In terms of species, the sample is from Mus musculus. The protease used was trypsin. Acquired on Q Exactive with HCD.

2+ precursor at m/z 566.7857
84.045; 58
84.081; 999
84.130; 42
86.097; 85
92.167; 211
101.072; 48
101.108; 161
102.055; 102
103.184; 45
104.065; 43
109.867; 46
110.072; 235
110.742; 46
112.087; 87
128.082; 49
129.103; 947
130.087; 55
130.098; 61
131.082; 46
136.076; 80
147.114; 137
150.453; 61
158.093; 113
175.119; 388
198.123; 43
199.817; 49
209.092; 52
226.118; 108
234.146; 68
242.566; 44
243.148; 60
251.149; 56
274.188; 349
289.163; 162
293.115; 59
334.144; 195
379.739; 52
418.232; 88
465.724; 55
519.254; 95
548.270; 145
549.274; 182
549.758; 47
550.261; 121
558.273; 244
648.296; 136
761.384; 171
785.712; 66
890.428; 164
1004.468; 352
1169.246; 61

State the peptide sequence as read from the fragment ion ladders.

With m/z 566.7857 and charge 2+, the precursor has a neutral mass of 1131.557 Da.

Reading the y ions from the C-terminus, with water plus a proton (19.018) as the start:
y1 175.119: +156.101 = R
y2 289.163: +114.044 = N
y4 519.254: +230.091 = possibly E + T, or M + V
y5 648.296: +129.042 = E
y6 761.384: +113.088 = L/I
y7 890.428: +129.044 = E
y8 1004.468: +114.040 = N
Last y -> MH+ (whole peptide): 128.10 = K

Sequence with mass gaps: KNELE(230.091 Da)NR. L stands for leucine or isoleucine, which have the same mass.

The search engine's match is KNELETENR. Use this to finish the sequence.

The gap of 230.091 is TE, calculated 230.090.
Its calculated mass is 1131.552 Da, and the precursor gives 1131.557.

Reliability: near certain, 99%
Ions assigned:
- 175.119: y1
- 289.163: y2
- 519.254: y4
- 648.296: y5
- 761.384: y6
- 890.428: y7
- 1004.468: y8
- 243.148: b2
- 158.093: y1-NH3
- 226.118: b2-NH3
- 101.108: a1
- 558.273: parent-NH3^2
- 84.045: immonium E-H2O
- 84.081: immonium K-NH3
- 86.097: immonium L/I
- 102.055: immonium E
- 112.087: immonium R-NH3